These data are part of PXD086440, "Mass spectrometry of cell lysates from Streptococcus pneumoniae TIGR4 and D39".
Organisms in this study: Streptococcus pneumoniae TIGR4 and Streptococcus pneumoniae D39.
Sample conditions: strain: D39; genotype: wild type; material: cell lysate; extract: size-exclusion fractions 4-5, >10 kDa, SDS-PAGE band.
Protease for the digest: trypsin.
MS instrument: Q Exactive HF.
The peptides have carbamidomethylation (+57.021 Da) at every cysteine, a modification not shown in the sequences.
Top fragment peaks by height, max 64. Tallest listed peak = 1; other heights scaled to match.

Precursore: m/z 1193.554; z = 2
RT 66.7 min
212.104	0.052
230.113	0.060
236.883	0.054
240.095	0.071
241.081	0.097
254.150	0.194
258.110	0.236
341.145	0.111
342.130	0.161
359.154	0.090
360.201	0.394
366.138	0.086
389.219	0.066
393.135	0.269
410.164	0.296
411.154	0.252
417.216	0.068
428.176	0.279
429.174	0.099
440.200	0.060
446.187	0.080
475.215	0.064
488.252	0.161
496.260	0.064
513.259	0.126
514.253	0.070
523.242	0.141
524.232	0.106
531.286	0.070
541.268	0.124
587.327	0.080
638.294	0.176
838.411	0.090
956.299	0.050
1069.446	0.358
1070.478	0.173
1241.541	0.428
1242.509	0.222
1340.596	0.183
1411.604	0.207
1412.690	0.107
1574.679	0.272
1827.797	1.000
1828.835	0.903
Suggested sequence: QETSIPGVYAVGDCATVYDNAR
Assignment confidence: high
Lower-ranked matches: none found
Mods: only the fixed ones; Molecular formula: C101H156N28O37S; Calculated monoisotopic mass: 2385.0907 Da; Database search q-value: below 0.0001; Precursor neutral mass: 2385.093 Da; Order taken from the database: Q1-E2, P6-V8, G12-A15, T16-V17, Y18-D19, N20-R22
Explained peaks: 230.113 (a2), 240.095 (b2-18), 241.081 (b2-17), 254.150 (PGV internal), 258.110 (b2), 341.145 (b3-18), 342.130 (b3-17), 359.154 (b3), 360.201 (y3), 417.216 (PGVY internal), 428.176 (b4-18), 446.187 (b4), 488.252 (PGVYA internal), 541.268 (b5-18), 638.294 (y5), 838.411 (y7), 1241.541 (y11), 1340.596 (y12), 1411.604 (y13), 1574.679 (y14), 1827.797 (y17)